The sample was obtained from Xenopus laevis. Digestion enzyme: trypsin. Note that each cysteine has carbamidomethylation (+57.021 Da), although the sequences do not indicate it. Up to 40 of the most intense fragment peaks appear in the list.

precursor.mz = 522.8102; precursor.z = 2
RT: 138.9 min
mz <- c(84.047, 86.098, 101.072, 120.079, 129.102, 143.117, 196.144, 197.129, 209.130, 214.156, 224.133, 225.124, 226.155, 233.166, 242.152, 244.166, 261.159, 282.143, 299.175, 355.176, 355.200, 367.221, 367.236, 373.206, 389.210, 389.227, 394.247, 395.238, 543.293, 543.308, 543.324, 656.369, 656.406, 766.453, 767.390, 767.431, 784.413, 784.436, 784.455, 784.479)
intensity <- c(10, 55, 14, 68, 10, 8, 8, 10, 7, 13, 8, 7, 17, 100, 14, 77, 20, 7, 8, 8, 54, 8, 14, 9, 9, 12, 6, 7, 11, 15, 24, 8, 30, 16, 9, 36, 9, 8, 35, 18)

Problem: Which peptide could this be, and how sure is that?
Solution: FIQLGIEPK
Chance of being right: 0.99

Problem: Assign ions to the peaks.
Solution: 84.047 imm(E-H2O) | 86.098 imm(L/I) | 101.072 imm(Q) | 120.079 imm(F) | 129.102 y1-H2O | 214.156 internal-IQ-CO | 226.155 y2-H2O | 233.166 a2 | 242.152 internal-IQ | 244.166 y2 | 261.159 b2 | 299.175 internal-QLG | 355.200 y3-H2O | 373.206 y3 | 389.210 b3 | 543.308 y5 | 656.406 y6 | 766.453 y7-H2O | 767.431 y7-NH3 | 784.413 b7-NH3 | 784.455 y7

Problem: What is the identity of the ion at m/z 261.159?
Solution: The m/z 261.159 peak is b2, meaning the first 2 residues (FI), charge 1+.

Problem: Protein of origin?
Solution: Di-N-acetylchitobiase (ctbs.S, Q7SX80), residues 224 to 232; number of other genes with the same peptide: 1.